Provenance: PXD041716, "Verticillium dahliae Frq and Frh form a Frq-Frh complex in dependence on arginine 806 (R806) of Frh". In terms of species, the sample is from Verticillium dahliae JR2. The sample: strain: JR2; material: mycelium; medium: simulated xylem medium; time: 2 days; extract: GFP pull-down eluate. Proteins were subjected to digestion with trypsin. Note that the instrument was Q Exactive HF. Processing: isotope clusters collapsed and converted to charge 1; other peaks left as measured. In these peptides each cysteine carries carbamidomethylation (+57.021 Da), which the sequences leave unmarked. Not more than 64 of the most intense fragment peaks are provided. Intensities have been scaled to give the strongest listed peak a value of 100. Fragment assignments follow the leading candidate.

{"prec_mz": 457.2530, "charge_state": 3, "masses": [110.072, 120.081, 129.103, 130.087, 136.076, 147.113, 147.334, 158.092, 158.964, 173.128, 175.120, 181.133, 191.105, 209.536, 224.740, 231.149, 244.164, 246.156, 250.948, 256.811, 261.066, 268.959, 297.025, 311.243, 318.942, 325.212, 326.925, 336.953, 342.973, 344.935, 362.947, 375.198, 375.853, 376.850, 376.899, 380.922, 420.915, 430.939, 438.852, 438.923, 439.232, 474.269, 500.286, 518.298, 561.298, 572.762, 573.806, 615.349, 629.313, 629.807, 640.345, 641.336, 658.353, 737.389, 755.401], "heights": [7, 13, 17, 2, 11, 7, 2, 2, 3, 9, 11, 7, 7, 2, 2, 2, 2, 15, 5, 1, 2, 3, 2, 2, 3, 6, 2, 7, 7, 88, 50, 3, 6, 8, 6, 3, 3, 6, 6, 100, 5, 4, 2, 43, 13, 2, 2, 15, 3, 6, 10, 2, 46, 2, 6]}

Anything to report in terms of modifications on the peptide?
No modification to report.

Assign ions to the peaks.
175.120 -> y1, 246.156 -> y2, 375.198 -> y3, 474.269 -> y4, 561.298 -> y5, 658.353 -> y6, 755.401 -> y7, 518.298 -> b4, 615.349 -> b5, 158.092 -> y1-NH3, 640.345 -> y6-H2O, 641.336 -> y6-NH3, 737.389 -> y7-H2O, 500.286 -> b4-H2O, 439.232 -> int(FPPP), 120.081 -> immonium F

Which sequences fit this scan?
KIEFPPPSVEAR (almost certain, 99%)

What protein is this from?
26S proteasome regulatory subunit 8 homolog (BJF96_g541, A0A2J8D8Q1), residues 297 to 308.

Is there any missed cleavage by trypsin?
The chain stayed uncut after K1, which makes 1.